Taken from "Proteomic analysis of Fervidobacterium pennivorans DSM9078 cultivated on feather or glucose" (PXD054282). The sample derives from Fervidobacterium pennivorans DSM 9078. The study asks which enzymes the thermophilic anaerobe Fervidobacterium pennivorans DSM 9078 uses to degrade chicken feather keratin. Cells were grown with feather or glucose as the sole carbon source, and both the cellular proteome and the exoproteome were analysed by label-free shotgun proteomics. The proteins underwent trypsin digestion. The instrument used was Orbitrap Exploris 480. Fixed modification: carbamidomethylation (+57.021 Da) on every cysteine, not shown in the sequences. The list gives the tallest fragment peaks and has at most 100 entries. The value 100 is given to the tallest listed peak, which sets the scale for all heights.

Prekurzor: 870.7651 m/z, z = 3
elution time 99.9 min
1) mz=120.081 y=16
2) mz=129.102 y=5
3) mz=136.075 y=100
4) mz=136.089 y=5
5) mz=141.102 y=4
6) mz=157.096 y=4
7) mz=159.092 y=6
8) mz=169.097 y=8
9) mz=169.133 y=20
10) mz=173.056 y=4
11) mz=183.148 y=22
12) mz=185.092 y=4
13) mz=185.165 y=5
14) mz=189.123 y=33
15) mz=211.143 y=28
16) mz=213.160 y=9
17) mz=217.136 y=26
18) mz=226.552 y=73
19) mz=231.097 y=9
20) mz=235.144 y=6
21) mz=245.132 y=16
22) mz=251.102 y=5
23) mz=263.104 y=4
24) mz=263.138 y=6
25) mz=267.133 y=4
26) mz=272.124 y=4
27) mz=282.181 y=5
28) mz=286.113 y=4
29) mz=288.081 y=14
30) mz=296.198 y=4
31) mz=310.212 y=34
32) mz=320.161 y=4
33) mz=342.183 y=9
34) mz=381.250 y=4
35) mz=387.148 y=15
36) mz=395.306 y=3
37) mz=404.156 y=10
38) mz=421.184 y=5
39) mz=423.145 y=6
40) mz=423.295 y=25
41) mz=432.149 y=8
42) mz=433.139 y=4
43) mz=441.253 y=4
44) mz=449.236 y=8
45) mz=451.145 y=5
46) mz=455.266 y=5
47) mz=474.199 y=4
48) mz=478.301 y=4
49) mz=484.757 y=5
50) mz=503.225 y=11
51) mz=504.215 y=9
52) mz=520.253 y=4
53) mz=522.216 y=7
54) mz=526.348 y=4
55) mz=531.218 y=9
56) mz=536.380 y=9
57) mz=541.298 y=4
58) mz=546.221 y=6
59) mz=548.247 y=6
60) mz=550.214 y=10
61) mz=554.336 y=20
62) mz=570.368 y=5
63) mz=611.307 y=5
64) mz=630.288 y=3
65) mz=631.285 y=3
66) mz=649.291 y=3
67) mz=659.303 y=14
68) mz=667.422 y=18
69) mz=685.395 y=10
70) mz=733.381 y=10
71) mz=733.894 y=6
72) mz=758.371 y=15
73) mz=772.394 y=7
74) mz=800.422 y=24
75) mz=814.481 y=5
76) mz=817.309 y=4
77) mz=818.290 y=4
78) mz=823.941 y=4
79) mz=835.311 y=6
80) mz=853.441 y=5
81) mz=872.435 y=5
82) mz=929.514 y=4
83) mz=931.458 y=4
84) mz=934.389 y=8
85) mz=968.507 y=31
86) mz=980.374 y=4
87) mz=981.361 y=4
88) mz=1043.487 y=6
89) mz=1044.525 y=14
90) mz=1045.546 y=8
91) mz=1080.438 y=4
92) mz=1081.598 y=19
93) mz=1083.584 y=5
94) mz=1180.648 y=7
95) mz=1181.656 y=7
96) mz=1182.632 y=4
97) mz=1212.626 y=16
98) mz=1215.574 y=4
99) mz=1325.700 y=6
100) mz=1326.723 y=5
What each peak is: 189.123 [y2+ +VA]; 245.132 [b2+ +IM]; 342.183 [b3+ +P]; 455.266 [b4+ +I]; 554.336 [b5+ +V]; 667.422 [b6+ +I]; 814.481 [b7+ +F]; 929.514 [b8+ +D]; 1044.525 [b9+ +D]; 1212.626 [b11+ +PA]; 1325.700 [b12+ +L]; 217.136 [a2+]; 272.124 [int(VGD)]; 282.181 [int(PAL)]; 286.113 [int(GGNG)]; 288.081 [int(GDD)]; 310.212 [int(PIV)]; 320.161 [int(GYV)]; 381.250 [int(PALV)]; 387.148 [int(VGDD)]; 423.295 [int(PIVI)]; 441.253 [int(MPIV)]; 451.145 [int(GDDY)]; 120.081 [F immonium]; 136.075 [Y immonium]
First choice: IMPIVIFDDPALVGGNGYVGDDYVA [0.90]
Mods: none
Formula: C120H180N26O37S
Error: +0.4 ppm
Bonds covered: 11 of 24
Cleavage: one end was not made by the enzyme
Residues the ladder does not order: I1-M2, P10-A11, V13-Y23, V24-A25